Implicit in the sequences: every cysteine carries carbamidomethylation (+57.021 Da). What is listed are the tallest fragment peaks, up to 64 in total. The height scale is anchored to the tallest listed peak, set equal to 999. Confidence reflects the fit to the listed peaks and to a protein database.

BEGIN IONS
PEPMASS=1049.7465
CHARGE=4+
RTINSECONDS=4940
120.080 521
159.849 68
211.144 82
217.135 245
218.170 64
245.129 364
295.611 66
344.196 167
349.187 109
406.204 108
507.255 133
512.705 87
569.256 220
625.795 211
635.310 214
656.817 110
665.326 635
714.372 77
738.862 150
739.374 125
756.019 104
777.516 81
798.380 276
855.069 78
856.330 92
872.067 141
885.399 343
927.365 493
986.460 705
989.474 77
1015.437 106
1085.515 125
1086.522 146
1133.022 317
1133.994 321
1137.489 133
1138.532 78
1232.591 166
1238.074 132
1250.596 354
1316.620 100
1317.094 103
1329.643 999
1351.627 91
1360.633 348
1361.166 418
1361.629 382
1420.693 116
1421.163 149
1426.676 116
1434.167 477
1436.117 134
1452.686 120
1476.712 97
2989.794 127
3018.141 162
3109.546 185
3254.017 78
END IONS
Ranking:
1. PSHSSCEAAPLLPNMAETHYAPLSSAFPFVTSYQTGSSR, fairly confident, 90%
Modified residues: only the fixed ones
Chemical formula: C184H275N49O60S2
Matched intensity: 70%
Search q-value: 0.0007
Protein match: Immunity-related GTPase family M protein 1 (Irgm1, Q60766)
Location: 3-41
Protein's organism: Mus musculus
Order not fixed by the main ion series: P1-A8, P13-A21, P22-L23, S24-A26, S37-R39
What each peak is: 1329.643 y(12); 986.460 y(9); 665.326 y(12)^2; 120.080 immonium F; 927.365 b(9); 1434.167 b(27)^2; 245.129 y(2)-NH3; 1250.596 b(12); 1360.633 b(26)^2; 885.399 y(8); 1133.022 b(21)^2; 798.380 y(7); 569.256 b(11)^2; 635.310 y(6); 625.795 b(12)^2; 344.196 PFV internal; 1232.591 y(11); 738.862 y(13)^2; 1086.522 y(10)+i; 507.255 y(5); 1137.489 b(11); 1238.074 b(23)^2; 1085.515 y(10); 656.817 y(12)-NH3^2; 349.187 y(3); 406.204 y(4); 1316.620 b(25)-NH3^2; 1476.712 y(13); 856.330 b(8); 1351.627 b(26)-H2O^2; 512.705 b(10)^2; 211.144 PL internal

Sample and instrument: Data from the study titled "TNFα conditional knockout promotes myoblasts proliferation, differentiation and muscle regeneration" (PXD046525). This sample is of Mus musculus origin. Recorded for this sample: material: primary myoblasts; genotype: floxed control (Tnf flox); time: 2 days differentiation; extract: cytoplasmic protein fraction. Enzyme used for proteolysis: trypsin. Fragment spectra were generated by HCD and measured on Orbitrap Exploris 480.